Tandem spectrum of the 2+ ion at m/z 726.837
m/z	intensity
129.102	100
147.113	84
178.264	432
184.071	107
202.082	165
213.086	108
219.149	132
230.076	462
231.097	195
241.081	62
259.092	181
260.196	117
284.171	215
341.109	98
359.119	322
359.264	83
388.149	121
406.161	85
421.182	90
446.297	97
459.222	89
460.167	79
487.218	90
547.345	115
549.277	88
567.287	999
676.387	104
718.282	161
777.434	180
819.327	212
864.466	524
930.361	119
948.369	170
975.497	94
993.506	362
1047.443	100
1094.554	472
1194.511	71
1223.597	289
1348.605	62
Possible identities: {"NDETESTETSVLK": "high"}
Chemical formula: C58H97N15O28; Monoisotopic mass: 1451.6627 Da; Share of listed intensity explained: 53%; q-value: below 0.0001; Precursor neutral mass: 1451.659 Da
What each peak is: 147.113 = y1+ +K, 260.196 = y2+ +L, 359.264 = y3+ +V, 446.297 = y4+ +S, 547.345 = y5+ +T, 676.387 = y6+ +E, 777.434 = y7+ +T, 864.466 = y8+ +S, 993.506 = y9+ +E, 1094.554 = y10+ +T, 1223.597 = y11+ +E, 230.076 = b2+ +ND, 359.119 = b3+ +E, 460.167 = b4+ +T, 129.102 = y1-H2O+, 975.497 = y9-H2O+, 341.109 = b3-H2O+, 202.082 = a2+, 213.086 = internal-ET-H2O, 231.097 = internal-ET

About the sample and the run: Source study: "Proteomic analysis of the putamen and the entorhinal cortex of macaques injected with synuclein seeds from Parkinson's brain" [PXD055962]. Experimental condition: organism: Papio (baboon). Protease: trypsin. How were the spectra acquired? On Orbitrap Fusion Lumos, using HCD.